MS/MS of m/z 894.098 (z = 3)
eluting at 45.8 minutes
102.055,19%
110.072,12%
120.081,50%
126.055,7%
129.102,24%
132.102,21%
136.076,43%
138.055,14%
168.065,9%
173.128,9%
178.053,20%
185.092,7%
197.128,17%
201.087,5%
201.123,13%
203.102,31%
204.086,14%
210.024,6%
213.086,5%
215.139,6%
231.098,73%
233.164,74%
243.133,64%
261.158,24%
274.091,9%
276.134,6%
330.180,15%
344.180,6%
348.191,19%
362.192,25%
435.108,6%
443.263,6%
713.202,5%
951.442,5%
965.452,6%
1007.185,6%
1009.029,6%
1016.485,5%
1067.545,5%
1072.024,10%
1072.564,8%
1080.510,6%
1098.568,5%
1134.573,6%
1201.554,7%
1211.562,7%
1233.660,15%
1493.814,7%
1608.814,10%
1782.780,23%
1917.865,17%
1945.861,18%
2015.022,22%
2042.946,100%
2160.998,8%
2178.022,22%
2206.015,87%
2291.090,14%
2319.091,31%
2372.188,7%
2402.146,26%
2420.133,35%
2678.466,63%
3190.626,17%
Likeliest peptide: FISLGEAC(+57.02)KKVFLDC(+57.02)C(+57.02)NYITEL (prob. 90%)
Formula: C119H186N28O36S3; Bond coverage: 9 of 21; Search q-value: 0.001; Protein match: Complement C3 (C3, P01024); Location: 713-734; Precursor neutral mass: 2679.272 Da
Fragment matches: 2042.946 b17, 2206.015 b18, 233.164 a2, 231.098 internal TE, 243.133 y2-H2O, 120.081 imm F, 136.076 imm Y, 2420.133 b20, 2319.091 b19, 203.102 internal TE-CO, 2402.146 b20-H2O, 362.192 y3, 261.158 b2, 2178.022 a18, 132.102 y1, 348.191 b3, 102.055 imm E, 1945.861 y15-NH3, 197.128 internal IT-H2O, 330.180 b3-H2O, 1233.660 b11, 2291.090 a19, 201.123 internal IS, 173.128 internal IS-CO, 1493.814 b13, 1201.554 b20-H2O²⁺, 344.180 y3-H2O, 443.263 b4-H2O, 435.108 internal C(+57.02)C(+57.02)N, 215.139 internal IT, 201.087 internal EA, 213.086 internal TE-H2O

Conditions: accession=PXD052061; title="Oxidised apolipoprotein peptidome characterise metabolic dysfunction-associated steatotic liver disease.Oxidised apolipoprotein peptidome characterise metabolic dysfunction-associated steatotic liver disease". Origin (species): Homo sapiens. Recorded for this sample: material: serum. The samples were not digested with a protease. Data were collected on Q Exactive.